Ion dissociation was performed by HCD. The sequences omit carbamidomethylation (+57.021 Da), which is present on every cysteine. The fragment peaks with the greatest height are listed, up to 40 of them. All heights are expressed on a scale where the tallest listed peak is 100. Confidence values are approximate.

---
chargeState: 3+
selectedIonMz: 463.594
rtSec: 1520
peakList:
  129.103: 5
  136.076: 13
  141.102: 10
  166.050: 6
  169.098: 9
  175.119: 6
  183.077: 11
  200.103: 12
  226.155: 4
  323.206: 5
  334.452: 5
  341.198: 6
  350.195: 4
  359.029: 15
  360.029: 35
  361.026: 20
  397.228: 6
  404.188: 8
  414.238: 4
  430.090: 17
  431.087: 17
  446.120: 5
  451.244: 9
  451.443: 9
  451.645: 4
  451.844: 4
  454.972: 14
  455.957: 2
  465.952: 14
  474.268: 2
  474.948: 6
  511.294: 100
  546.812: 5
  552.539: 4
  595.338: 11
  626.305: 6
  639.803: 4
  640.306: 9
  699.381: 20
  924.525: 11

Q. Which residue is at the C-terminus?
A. R = arginine.

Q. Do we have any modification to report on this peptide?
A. No, there is none to report.

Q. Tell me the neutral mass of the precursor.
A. The value is 1387.760 Da, the product of (m/z − 1.00728) and 3.

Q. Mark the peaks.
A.
175.12,y1
474.27,y4
699.38,y6
350.20,y6(2+)
414.24,y7(2+)
924.53,y8
511.29,y9(2+)
546.81,y10(2+)
595.34,y11(2+)
397.23,y11(3+)
200.10,b2
183.08,b2-17
141.10,internal PA-28
169.10,internal PA
226.16,internal PK
323.21,internal PPK

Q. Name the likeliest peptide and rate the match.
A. AQPAPPKPQPTTR
Match probability: 0.99